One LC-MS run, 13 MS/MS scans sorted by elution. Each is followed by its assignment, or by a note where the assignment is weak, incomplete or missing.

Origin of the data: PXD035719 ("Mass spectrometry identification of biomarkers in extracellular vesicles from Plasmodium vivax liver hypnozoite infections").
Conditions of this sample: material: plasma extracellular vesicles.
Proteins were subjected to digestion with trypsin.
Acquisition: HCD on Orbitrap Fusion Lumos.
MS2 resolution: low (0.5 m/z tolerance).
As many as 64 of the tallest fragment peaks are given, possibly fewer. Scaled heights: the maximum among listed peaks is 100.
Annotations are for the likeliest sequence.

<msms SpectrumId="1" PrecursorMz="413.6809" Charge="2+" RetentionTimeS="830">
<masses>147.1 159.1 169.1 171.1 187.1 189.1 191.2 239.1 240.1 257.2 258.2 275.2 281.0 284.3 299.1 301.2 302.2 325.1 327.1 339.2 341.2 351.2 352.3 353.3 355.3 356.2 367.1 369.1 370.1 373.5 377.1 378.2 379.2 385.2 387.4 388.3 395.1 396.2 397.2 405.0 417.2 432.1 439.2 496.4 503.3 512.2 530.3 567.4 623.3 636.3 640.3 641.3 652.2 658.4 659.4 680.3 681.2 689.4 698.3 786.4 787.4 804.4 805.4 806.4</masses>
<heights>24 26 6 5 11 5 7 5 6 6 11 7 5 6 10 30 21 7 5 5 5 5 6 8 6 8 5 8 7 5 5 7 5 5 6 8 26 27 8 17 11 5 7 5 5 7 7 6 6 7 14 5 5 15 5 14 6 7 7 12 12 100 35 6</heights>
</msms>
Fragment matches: 147.1 [y1 +K], 275.2 [y2 +Q], 388.3 [y3 +L], 640.3 [y5 +DD[+21.9819]], 187.1 [b2 +DA], 439.2 [b4 +DD[+21.9819]], 680.3 [b6 +LQ], 257.2 [y2-H2O], 258.2 [y2-NH3], 623.3 [y5-NH3], 169.1 [b2-H2O], 159.1 [a2], 652.2 [a6], 405.0 [p-H2O(2+)], 641.3 [y5 13C], 681.2 [b6 13C]
Candidate: DADDLQK plus a sodium ion in place of a proton (+21.982 Da), site not determined
Estimated confidence: 0.90

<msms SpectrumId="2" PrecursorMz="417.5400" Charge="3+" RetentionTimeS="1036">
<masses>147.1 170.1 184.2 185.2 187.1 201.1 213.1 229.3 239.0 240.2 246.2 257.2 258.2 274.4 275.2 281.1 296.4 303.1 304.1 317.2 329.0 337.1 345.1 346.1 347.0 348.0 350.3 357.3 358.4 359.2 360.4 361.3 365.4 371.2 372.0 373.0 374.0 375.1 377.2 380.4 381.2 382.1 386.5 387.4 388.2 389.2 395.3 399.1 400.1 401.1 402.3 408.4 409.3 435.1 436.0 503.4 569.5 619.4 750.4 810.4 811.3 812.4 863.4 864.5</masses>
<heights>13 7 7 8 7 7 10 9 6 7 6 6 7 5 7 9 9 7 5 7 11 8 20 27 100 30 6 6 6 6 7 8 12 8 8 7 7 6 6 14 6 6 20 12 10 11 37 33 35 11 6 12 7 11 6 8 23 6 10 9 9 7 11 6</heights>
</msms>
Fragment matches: 147.1 [y1 +K], 275.2 [y2 +Q], 503.4 [y4 +DL], 569.5 [y9(2+)], 619.4 [b5], 863.4 [b7 +ED], 257.2 [y2-H2O], 371.2 [y3-NH3], 864.5 [b7 13C]
Candidate: LM[+31.9898]RDAEDLQK
Estimated confidence: 0.35

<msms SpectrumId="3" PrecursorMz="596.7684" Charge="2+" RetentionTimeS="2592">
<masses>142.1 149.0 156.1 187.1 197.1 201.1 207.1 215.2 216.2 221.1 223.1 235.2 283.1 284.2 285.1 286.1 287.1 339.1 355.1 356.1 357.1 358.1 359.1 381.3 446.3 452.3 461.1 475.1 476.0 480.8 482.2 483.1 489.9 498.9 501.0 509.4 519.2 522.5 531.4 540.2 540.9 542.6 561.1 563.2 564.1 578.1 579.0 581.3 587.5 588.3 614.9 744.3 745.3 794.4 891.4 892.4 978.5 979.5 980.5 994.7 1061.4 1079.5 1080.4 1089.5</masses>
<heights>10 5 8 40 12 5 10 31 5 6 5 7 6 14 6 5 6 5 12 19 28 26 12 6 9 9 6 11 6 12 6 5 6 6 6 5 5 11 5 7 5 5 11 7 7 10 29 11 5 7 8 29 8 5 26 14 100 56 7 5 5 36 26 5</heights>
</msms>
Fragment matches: 452.3 [y3 +NYR], 581.3 [y4 +E], 744.3 [y5 +M[+31.9898]], 891.4 [y6 +F], 446.3 [y6(2+)], 978.5 [y7 +S], 489.9 [y7(2+)], 1079.5 [y8 +T], 215.2 [b2 +IT], 480.8 [y7-H2O(2+)], 1061.4 [y8-H2O], 197.1 [b2-H2O], 284.2 [b3-H2O], 187.1 [a2], 745.3 [y5 13C], 892.4 [y6 13C], 979.5 [y7 13C], 1080.4 [y8 13C]
Candidate: ITSFM[+31.9898]ENYR
Estimated confidence: 0.90

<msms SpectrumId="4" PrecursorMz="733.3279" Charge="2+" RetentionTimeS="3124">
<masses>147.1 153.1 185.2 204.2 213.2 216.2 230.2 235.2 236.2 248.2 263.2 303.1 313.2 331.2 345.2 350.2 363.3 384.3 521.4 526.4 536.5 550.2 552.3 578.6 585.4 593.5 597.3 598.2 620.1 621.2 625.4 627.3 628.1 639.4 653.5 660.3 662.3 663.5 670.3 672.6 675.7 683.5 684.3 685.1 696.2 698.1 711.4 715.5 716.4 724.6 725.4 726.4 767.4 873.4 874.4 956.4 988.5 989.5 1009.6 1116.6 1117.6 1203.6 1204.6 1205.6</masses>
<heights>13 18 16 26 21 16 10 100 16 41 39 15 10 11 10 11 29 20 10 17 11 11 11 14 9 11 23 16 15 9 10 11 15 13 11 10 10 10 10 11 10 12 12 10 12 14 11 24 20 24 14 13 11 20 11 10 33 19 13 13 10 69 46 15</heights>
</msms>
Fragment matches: 147.1 [y1 +K], 248.2 [y2 +T], 363.3 [y3 +N[+0.9840]], 526.4 [y4 +Y], 597.3 [y5 +A], 726.4 [y6 +E], 873.4 [y7 +F], 988.5 [y8 +D], 1116.6 [y9 +Q], 1203.6 [y10 +S], 263.2 [b2 +VY], 350.2 [b3 +S], 230.2 [y2-H2O], 345.2 [y3-H2O], 235.2 [a2], 724.6 [p-H2O(2+)], 874.4 [y7 13C], 989.5 [y8 13C], 1117.6 [y9 13C], 1204.6 [y10 13C]
Candidate: VYSQDFEAYN[+0.9840]TK
Estimated confidence: 0.99

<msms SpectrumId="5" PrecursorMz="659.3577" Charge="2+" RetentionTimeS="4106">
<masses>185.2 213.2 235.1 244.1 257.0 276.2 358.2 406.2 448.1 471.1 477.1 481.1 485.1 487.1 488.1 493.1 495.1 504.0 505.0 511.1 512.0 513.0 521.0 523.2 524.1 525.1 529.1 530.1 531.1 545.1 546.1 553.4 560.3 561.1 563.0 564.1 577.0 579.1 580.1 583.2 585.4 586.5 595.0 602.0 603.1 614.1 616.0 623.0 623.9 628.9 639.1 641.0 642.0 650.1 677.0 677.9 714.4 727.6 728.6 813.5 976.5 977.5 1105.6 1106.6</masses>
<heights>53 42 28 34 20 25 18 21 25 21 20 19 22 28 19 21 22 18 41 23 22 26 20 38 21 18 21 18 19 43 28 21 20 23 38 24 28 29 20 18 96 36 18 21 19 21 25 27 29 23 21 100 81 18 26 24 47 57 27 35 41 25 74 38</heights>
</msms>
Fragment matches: 276.2 [y2 +TR], 585.4 [y5 +PLV], 714.4 [y6 +E], 813.5 [y7 +V], 976.5 [y8 +M[+31.9898]], 1105.6 [y9 +E], 553.4 [y9(2+)], 213.2 [b2 +VL], 185.2 [a2], 358.2 [y3-NH3 or y6(2+)], 586.5 [y5 13C], 977.5 [y8 13C], 1106.6 [y9 13C]
Candidate: VLEM[+31.9898]VEPLVTR
Estimated confidence: 0.90

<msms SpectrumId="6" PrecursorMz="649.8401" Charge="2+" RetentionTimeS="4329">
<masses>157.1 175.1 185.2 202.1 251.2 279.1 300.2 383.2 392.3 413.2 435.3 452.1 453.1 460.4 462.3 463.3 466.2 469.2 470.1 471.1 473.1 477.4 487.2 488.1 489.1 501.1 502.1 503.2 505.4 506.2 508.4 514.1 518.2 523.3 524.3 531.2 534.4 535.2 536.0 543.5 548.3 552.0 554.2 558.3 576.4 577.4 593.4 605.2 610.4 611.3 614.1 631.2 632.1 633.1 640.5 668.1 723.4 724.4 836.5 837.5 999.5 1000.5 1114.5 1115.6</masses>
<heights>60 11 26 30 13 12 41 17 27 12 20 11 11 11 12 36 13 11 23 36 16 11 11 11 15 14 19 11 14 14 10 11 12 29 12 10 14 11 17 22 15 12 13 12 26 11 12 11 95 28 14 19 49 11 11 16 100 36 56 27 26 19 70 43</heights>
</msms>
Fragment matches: 175.1 [y1 +R], 466.2 [y3 +YQ], 523.3 [y4 +G], 610.4 [y5 +S], 723.4 [y6 +I], 836.5 [y7 +L], 999.5 [y8 +Y], 1114.5 [y9 +N[+0.9840]], 185.2 [b2 +AI], 300.2 [b3 +N[+0.9840]], 463.3 [b4 +Y], 576.4 [b5 +L], 505.4 [y4-H2O], 558.3 [b5-H2O], 435.3 [a4], 157.1 [a2 or y1-H2O], 524.3 [y4 13C], 577.4 [b5 13C], 611.3 [y5 13C], 724.4 [y6 13C], 837.5 [y7 13C], 1000.5 [y8 13C], 1115.6 [y9 13C]
Candidate: AIN[+0.9840]YLISGYQR
Estimated confidence: 0.99

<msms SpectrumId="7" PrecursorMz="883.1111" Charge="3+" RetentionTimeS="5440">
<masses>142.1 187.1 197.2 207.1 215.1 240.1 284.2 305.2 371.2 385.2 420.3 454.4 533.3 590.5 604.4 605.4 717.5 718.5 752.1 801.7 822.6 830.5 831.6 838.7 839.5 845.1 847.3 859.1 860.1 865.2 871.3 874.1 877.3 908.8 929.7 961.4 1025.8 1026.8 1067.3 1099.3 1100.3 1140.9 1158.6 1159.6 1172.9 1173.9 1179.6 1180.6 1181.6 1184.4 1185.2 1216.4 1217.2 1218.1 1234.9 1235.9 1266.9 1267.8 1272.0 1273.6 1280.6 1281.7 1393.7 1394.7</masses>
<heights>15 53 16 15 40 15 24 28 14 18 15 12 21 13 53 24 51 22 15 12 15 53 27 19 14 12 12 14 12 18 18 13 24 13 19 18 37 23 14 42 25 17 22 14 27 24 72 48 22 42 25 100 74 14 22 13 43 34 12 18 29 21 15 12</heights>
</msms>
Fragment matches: 305.2 [y3 +SAK], 420.3 [y4 +D], 533.3 [y5 +I], 604.4 [y6 +A], 717.5 [y7 +I], 830.5 [y8 +L], 929.7 [y9 +V], 1273.6 [y12 +DND], 822.6 [y15(2+) +RIT], 961.4 [y17(2+) +NY], 1025.8 [y18(2+) +E], 1099.3 [y19(2+) +M[+15.9949]], 1172.9 [y20(2+) +F], 1216.4 [y21(2+) +S], 1266.9 [y22(2+) +T], 215.1 [b2 +IT], 839.5 [b7], 801.7 [b13(2+)], 859.1 [b14(2+) +D], 908.8 [b15(2+) +V], 197.2 [b2-H2O], 284.2 [b3-H2O], 187.1 [a2], 1158.6 [b9 or y11], 605.4 [y6 13C], 718.5 [y7 13C], 831.6 [y8 13C]
Candidate: ITSFM[+15.9949]ENYRITDNDVLIAIDSAK as its M+2 isotope
Estimated confidence: 0.95

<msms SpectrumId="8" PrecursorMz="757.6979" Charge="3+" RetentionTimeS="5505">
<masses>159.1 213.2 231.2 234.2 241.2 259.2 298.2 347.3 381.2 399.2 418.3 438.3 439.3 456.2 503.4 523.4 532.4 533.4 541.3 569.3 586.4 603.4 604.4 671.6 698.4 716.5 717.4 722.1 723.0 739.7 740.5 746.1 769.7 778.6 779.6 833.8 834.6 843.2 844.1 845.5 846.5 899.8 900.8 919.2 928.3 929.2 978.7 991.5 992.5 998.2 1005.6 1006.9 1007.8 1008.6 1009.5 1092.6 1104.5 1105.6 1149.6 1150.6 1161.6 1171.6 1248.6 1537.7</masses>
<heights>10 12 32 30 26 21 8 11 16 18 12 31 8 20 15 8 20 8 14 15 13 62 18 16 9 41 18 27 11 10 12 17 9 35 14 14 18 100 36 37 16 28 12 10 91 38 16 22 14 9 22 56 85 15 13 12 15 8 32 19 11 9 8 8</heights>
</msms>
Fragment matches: -
Candidate: none found

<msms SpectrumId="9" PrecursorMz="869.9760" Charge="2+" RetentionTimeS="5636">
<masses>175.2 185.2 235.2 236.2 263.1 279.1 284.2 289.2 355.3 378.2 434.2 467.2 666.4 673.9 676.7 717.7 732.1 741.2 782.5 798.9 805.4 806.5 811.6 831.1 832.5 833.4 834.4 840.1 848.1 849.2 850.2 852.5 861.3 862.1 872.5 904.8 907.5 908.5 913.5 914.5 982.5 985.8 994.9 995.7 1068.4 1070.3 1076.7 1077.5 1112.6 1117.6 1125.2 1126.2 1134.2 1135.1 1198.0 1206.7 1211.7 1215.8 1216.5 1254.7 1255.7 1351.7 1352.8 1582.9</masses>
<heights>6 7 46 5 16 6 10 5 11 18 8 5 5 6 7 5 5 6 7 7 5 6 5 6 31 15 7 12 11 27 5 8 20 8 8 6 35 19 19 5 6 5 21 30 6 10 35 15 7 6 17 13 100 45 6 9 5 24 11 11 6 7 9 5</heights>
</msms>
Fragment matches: 175.2 [y1 +R], 289.2 [y3 +GG], 806.5 [y8], 907.5 [y9 +T], 185.2 [b2 +AL], 284.2 [b3 +V], 355.3 [b4 +A], 832.5 [b9], 1117.6 [b12 +TAL], 1351.7 [b14 +YA], 1254.7 [y13-NH3], 861.3 [p-H2O(2+)], 833.4 [b9 13C], 908.5 [y9 13C], 1255.7 [y13-NH3 13C]
Candidate: ALVALGAVDTALYAVGGR plus a sodium ion in place of a proton (+21.982 Da), site not determined
Estimated confidence: 0.90

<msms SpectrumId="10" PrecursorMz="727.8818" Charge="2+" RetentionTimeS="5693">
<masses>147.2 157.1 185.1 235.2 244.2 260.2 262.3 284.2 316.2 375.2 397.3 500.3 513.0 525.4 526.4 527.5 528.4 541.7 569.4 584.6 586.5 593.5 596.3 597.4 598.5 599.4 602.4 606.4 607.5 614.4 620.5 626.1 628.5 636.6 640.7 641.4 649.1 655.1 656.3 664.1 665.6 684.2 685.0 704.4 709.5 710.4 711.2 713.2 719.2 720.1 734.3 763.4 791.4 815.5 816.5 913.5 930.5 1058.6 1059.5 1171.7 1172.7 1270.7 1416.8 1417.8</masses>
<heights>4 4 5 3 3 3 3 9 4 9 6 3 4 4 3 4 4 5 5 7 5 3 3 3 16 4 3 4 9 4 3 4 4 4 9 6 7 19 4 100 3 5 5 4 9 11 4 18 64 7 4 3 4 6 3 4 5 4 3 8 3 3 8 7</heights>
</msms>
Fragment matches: -
Candidate: none found

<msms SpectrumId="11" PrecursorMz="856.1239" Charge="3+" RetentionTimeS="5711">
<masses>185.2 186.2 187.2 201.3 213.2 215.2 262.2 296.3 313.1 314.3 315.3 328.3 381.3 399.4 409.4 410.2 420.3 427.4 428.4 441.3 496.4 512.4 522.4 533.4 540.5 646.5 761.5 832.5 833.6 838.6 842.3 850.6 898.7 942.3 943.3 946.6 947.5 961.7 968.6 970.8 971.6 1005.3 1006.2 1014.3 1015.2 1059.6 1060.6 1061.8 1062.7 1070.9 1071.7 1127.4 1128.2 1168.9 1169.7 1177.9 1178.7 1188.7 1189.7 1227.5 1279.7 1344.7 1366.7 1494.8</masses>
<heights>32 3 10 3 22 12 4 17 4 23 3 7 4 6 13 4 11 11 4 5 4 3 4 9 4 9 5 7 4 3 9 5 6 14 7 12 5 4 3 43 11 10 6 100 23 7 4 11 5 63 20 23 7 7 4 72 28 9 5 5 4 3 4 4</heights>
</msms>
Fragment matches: -
Candidate: unknown

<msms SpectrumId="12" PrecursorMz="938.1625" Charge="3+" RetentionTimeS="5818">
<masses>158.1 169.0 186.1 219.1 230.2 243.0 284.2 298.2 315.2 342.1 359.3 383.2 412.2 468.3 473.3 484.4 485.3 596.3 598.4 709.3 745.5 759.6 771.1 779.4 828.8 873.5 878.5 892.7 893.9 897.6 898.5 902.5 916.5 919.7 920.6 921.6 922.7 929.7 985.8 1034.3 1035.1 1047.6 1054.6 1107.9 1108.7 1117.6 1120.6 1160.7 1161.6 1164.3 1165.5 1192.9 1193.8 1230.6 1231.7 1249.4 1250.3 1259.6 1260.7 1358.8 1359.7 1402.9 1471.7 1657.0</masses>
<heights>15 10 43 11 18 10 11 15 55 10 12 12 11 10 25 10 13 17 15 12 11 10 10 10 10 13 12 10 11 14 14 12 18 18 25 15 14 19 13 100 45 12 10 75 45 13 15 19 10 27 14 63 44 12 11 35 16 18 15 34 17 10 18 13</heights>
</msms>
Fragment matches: 473.3 [y4], 916.5 [y8], 1160.7 [y10 +ED], 1259.6 [y11 +V], 1358.8 [y12 +V], 1471.7 [y13 +I], 828.8 [y15(2+) +AL], 892.7 [y16(2+) +Q], 985.8 [y17(2+) +W], 1034.3 [y18(2+) +P], 1107.9 [y19(2+) +F], 1164.3 [y20(2+) +L], 1192.9 [y21(2+) +G], 1249.4 [y22(2+) +L], 186.1 [b2 +NA], 315.2 [b3 +E], 485.3 [b5 +LG], 598.4 [b6 +L], 745.5 [b7 +F], 1120.6 [b20(2+)], 359.3 [y3-NH3], 169.0 [b2-NH3], 298.2 [b3-NH3], 468.3 [b5-NH3], 158.1 [a2], 1161.6 [y10 13C], 1260.7 [y11 13C], 1359.7 [y12 13C]
Candidate: NAELGLFPWQALIVVEDTSRVPNDK as its M+1 isotope
Estimated confidence: 0.99

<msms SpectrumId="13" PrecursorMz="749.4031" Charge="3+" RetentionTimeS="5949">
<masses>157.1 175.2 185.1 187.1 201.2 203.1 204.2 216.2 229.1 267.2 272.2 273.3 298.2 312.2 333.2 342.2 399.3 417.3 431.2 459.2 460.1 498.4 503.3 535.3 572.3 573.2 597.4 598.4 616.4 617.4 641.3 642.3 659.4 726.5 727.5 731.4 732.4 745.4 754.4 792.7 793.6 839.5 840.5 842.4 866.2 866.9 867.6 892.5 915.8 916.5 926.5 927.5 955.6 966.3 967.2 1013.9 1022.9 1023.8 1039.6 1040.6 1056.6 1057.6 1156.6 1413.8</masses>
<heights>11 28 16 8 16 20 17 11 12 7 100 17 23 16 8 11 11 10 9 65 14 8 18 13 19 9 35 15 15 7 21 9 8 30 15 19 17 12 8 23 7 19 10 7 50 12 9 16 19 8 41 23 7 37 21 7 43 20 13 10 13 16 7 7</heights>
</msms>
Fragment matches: 333.2 [y3 +EGK], 503.3 [y5 +GL], 616.4 [y6 +I], 745.4 [y7 +E], 892.5 [y8 +F], 572.3 [y10(2+) +D[+21.9819]L], 1413.8 [y13 +ASL], 792.7 [y15(2+) +GL], 866.2 [y16(2+) +F], 915.8 [y17(2+) +V], 966.3 [y18(2+) +T], 1022.9 [y19(2+) +L], 203.1 [b2 +TT], 417.3 [b4 +LT], 187.1 [y2-NH3], 185.1 [b2-H2O], 298.2 [b3-H2O], 399.3 [b4-H2O], 498.4 [b5-H2O], 175.2 [a2], 617.4 [y6 13C]
Candidate: TTLTVFGLASLDLFEIGLEGK and a sodium ion in place of a proton (+21.982 Da), position not fixed by the fragments
Estimated confidence: 0.90